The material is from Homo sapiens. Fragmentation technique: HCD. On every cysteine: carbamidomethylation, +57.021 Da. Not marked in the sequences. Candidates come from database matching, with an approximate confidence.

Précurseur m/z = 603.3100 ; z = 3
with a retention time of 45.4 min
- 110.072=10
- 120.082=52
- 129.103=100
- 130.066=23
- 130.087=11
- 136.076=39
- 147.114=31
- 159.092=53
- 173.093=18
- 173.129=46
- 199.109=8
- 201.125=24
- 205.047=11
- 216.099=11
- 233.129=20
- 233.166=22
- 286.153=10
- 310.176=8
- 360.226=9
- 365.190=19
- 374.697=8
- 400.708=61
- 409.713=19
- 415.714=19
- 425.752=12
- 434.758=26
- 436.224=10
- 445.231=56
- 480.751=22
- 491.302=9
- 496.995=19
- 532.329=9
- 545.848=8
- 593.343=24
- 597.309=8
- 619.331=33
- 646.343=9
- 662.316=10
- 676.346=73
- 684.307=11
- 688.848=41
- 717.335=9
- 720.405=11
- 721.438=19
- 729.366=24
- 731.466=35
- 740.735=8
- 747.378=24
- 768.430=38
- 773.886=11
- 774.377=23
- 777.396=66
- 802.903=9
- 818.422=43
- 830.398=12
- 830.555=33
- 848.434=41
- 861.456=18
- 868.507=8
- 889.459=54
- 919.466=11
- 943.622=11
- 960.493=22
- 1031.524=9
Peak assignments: 129.103 [y1-18]; 130.087 [y1-17]; 136.076 [imm Y]; 147.114 [y1]; 173.093 [internal-AT]; 216.099 [internal-TGG]; 360.226 [y3]; 365.190 [b7-18^2+]; 400.708 [b8-18^2+]; 409.713 [b8^2+]; 415.714 [y9-18^2+]; 436.224 [b9-18^2+]; 445.231 [b9^2+]; 480.751 [b10^2+]; 597.309 [prec-18^3+]; 619.331 [y6]; 646.343 [b6]; 676.346 [y7]; 729.366 [b7-18]; 747.378 [b7]; 777.396 [y8]; 818.422 [b8]; 848.434 [y9]; 861.456 [a9]; 889.459 [b9]; 919.466 [y10]; 960.493 [b10]; 1031.524 [b11]
Sequence: ARPYSATAAAATGGMANVK
Conf.: 99%
Also possible: none
Modified residues: none
Elemental formula: C76H126N24O25S
Calculated mass: 1806.9047 Da
Order taken from the database: A1-A6, G14-A16, N17-V18